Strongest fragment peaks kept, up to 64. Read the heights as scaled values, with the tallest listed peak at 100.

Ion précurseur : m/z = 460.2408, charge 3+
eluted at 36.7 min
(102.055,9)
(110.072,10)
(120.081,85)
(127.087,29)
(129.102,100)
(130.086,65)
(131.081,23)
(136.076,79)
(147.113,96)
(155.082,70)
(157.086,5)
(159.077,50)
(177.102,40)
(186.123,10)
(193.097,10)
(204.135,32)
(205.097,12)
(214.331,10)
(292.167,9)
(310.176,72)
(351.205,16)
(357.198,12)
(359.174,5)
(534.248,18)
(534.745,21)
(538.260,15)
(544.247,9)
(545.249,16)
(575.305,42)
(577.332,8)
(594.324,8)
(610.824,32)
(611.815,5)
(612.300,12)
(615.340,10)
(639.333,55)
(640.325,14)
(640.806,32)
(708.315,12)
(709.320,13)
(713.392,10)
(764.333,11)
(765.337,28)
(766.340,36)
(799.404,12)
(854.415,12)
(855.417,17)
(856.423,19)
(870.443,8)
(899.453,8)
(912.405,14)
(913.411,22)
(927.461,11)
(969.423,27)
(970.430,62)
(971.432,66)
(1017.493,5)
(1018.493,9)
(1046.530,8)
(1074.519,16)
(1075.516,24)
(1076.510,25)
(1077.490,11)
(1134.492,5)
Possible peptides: {"TGAGSIREAGGAFGK": "90%"}
Molecular formula: C58H95N19O20
Error: +0.4 ppm
Bond coverage: 6 of 14
Organism: Mus musculus
Precursor neutral mass: 1377.701 Da
Termini: one end was not made by the enzyme
Peak annotations:
mz,ion
129.102,y1-18
147.113,y1
120.081,imm(F)
130.086,y1-17
639.333,y14^2
159.077,b2
575.305,y12^2
204.135,y2
610.824,y13^2
131.081,a2
351.205,y3
186.123,y2-18
102.055,imm(E)

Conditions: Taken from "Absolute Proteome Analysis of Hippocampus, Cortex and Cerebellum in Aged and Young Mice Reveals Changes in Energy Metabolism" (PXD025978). Sample from Mus musculus. Experimental condition: strain: C57BL/10J; extract: SDS lysate, MED FASP LysC and trypsin digest. For digestion, trypsin was used. Spectra were recorded on Q Exactive HF using HCD fragmentation.